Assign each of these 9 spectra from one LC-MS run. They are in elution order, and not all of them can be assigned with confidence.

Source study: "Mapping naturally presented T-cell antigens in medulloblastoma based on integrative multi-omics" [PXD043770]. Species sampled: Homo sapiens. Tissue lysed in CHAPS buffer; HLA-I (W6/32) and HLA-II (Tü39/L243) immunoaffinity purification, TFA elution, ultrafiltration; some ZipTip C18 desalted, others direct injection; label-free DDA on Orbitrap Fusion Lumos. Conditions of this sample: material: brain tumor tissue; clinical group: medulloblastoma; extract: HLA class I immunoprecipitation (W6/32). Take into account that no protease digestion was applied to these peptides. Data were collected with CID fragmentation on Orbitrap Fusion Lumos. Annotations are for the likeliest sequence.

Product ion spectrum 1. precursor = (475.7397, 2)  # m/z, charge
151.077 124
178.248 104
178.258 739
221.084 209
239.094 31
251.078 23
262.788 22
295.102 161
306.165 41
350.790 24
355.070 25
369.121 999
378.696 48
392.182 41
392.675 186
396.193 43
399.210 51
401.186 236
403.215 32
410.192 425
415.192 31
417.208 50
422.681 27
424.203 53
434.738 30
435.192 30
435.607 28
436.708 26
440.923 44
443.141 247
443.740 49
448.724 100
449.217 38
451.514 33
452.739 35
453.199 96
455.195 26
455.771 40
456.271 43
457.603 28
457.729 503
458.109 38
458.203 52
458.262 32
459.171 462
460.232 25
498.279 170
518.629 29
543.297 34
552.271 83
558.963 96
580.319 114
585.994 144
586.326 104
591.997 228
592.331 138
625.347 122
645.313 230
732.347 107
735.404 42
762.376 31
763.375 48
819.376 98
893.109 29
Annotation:
306.165 → y3 +SSL
453.199 → y4 +M(+15.99)
552.271 → y5 +V
399.210 → b4
498.279 → b5 +V
645.313 → b6 +M(+15.99)
732.347 → b7 +S
819.376 → b8 +S
410.192 → b8²⁺
435.192 → y4-H2O
401.186 → b8-H2O²⁺
443.740 → prec-CH4SO²⁺
Match: GRGQVM(+15.99)SSL - confident, 99%
Molecular formula: C37H67N13O14S | Bond coverage: 5 of 8 | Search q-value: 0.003

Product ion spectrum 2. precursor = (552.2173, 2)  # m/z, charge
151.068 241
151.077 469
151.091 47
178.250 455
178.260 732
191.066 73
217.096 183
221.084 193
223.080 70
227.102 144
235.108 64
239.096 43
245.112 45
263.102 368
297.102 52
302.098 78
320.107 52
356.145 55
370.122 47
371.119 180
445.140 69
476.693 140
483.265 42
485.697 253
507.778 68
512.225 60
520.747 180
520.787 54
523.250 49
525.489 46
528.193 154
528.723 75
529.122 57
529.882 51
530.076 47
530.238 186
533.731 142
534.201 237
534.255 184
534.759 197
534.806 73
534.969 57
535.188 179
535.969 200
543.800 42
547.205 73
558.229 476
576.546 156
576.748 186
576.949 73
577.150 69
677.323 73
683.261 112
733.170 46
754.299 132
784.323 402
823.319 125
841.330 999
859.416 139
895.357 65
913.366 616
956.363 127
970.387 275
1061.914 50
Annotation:
191.066 → y2 +GD
320.107 → y3 +E
683.261 → y6 +HPE
754.299 → y7 +A
841.330 → y8 +S
956.363 → y9 +D
263.102 → b2 +FD
558.229 → b5 +SAH
784.323 → b7 +PE
913.366 → b8 +E
970.387 → b9 +G
485.697 → b9²⁺
302.098 → y3-H2O
528.193 → y5-H2O
823.319 → y8-H2O
895.357 → b8-H2O
476.693 → b9-H2O²⁺
235.108 → a2
530.238 → a5
227.102 → int PE
356.145 → int PEE
Match: FDSAHPEEGD - confident, 99%
Molecular formula: C46H62N12O20 | Bond coverage: 8 of 9 | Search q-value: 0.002

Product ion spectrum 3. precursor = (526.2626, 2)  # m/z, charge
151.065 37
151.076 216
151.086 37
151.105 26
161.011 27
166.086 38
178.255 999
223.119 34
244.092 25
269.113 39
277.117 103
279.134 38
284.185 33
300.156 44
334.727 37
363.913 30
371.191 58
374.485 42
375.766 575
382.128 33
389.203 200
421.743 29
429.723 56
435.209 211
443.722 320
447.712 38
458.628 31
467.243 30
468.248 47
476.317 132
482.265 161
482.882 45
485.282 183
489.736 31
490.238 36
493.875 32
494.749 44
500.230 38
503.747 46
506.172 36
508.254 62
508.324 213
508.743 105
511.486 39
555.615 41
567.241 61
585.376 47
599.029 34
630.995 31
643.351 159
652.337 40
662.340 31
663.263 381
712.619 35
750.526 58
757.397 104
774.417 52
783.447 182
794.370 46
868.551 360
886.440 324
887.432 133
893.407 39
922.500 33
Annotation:
166.086 → y1 +F
567.241 → y5
794.370 → y7 +NI
485.282 → b4
643.351 → b6 +SA
757.397 → b7 +N
886.440 → b8 +E
443.722 → b8²⁺
277.117 → y2-H2O
435.209 → b8-NH3²⁺
Match: TRNISANEF - confident, 98%
Molecular formula: C44H70N14O16 | Bond coverage: 5 of 8 | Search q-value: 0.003

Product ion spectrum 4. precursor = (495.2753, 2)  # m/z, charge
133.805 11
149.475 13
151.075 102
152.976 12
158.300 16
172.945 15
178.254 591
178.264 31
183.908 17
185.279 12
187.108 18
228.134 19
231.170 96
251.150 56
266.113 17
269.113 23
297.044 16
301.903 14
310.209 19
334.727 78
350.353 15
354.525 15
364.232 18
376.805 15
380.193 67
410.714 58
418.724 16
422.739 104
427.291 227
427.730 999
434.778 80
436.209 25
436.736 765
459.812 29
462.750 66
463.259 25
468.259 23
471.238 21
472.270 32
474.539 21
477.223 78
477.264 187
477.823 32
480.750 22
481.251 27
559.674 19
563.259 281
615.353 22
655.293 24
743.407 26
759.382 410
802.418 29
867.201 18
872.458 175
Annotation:
231.170 → y2 +LV
427.291 → y4 +PV
563.259 → b5
759.382 → b7 +PV
380.193 → b7²⁺
872.458 → b8 +L
436.736 → b8²⁺
427.730 → b8-H2O²⁺
310.209 → int PVL
Match: RM(+15.99)TGTPVLV - tentative, 60% or anything else - tentative, 40%

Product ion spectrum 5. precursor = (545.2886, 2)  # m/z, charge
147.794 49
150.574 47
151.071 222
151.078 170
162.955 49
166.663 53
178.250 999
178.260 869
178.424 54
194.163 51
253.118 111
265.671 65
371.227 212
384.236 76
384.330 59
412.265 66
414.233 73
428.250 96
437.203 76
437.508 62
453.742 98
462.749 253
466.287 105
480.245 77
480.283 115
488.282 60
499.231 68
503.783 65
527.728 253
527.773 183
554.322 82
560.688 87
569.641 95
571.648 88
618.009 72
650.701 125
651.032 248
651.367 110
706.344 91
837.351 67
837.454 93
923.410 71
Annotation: no assignments
Match: no peptide assigned

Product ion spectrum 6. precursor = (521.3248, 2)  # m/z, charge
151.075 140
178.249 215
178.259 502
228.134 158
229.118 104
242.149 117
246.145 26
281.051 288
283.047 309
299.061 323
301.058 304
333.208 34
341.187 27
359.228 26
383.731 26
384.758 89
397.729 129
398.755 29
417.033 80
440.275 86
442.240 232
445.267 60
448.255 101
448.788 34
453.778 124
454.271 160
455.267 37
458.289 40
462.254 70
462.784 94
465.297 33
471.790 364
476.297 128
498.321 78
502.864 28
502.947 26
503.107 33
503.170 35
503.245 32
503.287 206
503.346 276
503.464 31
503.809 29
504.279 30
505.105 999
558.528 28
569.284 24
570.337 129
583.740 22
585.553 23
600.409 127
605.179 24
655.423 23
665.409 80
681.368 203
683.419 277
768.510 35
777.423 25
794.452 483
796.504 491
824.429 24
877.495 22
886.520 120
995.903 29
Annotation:
246.145 → y2 +QV
359.228 → y3 +L
600.409 → y5 +KI
442.240 → b4
570.337 → b5 +K
683.419 → b6 +I
796.504 → b7 +L
398.755 → b7²⁺
462.784 → b8²⁺ +Q
228.134 → y2-H2O
229.118 → y2-NH3
665.409 → b6-H2O
333.208 → b6-H2O²⁺
453.778 → b8-H2O²⁺
454.271 → b8-NH3²⁺
655.423 → a6
768.510 → a7
Match: RLGDKILQV - fairly confident, 90%
Molecular formula: C46H84N14O13 | Bond coverage: 5 of 8

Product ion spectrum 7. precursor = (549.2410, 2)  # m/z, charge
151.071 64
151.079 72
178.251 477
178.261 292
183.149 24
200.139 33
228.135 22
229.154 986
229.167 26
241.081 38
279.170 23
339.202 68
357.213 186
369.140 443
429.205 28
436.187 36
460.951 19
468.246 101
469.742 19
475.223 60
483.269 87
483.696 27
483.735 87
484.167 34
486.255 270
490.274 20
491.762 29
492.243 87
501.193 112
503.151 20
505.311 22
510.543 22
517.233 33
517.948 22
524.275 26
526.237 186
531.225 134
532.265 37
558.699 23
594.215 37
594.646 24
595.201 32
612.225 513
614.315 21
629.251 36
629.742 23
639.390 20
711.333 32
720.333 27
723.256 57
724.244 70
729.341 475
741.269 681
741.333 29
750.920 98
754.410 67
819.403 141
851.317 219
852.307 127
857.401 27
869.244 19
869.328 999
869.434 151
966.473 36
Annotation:
229.154 → y2 +PL
357.213 → y4 +AG
486.255 → y5 +E
612.225 → b5
741.269 → b6 +E
869.328 → b8 +AG
483.696 → b9²⁺ +P
339.202 → y4-H2O
468.246 → y5-H2O
594.215 → b5-H2O
723.256 → b6-H2O
851.317 → b8-H2O
Match: TEDHEEAGPL - fairly confident, 90%
Molecular formula: C45H68N12O20 | Bond coverage: 4 of 9 | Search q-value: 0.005

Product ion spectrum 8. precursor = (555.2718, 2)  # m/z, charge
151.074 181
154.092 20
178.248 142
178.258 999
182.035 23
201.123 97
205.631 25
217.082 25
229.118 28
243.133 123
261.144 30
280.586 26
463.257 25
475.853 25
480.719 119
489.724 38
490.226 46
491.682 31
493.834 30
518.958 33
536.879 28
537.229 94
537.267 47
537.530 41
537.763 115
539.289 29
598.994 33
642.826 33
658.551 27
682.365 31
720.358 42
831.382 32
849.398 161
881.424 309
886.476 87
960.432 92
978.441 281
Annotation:
261.144 → y2 +EL
881.424 → y7
229.118 → b2 +DL
720.358 → b6
849.398 → b7 +E
978.441 → b8 +E
489.724 → b8²⁺
243.133 → y2-H2O
831.382 → b7-H2O
960.432 → b8-H2O
480.719 → b8-H2O²⁺
201.123 → a2
490.226 → b8²⁺ isotope
Match: DLTKDFEEL - fairly confident, 95%
Molecular formula: C49H76N10O19 | Bond coverage: 4 of 8 | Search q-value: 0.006

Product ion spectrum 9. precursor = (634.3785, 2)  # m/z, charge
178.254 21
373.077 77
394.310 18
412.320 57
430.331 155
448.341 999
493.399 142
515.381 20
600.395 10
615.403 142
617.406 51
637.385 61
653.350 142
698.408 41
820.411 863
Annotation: no assignments
Match: not identified